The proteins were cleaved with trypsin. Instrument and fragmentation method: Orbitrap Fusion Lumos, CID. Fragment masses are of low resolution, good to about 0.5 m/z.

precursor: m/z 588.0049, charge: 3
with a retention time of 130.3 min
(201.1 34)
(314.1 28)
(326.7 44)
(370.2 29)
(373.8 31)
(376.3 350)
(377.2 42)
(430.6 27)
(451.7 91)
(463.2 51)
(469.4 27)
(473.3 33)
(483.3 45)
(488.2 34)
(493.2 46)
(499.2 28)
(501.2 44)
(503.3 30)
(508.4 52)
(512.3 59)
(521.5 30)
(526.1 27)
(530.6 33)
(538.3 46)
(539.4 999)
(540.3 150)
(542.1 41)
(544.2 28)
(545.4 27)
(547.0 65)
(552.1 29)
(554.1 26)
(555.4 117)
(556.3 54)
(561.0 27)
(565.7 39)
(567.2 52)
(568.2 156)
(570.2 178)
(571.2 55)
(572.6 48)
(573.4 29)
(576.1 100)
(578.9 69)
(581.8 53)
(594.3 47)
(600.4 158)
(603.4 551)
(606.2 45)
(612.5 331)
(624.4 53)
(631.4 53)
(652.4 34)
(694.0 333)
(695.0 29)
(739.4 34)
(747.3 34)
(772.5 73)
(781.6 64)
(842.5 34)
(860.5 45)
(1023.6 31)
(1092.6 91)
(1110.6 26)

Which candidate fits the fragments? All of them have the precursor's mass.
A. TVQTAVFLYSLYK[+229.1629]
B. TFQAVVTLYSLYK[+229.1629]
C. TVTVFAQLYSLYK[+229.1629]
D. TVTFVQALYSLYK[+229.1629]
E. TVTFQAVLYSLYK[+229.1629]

Answer: A (TVQTAVFLYSLYK[+229.1629]).

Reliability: almost certain
Marked peaks: b2 (201.1); y1 (376.3); y1 isotope (377.2); y5²⁺ (451.7); b5-H2O (483.3); b5 (501.2); y6²⁺ (508.4); y2 (539.4); y2 isotope (540.3); y7²⁺ (581.8); b6 (600.4); b11-H2O²⁺ (603.4); b11²⁺ (612.5); y8²⁺ (631.4); y3 (652.4); b12²⁺ (694.0); y4 (739.4); b7 (747.3); y11²⁺ (781.6); b8 (860.5); b9 (1023.6); b10-H2O (1092.6); b10 (1110.6)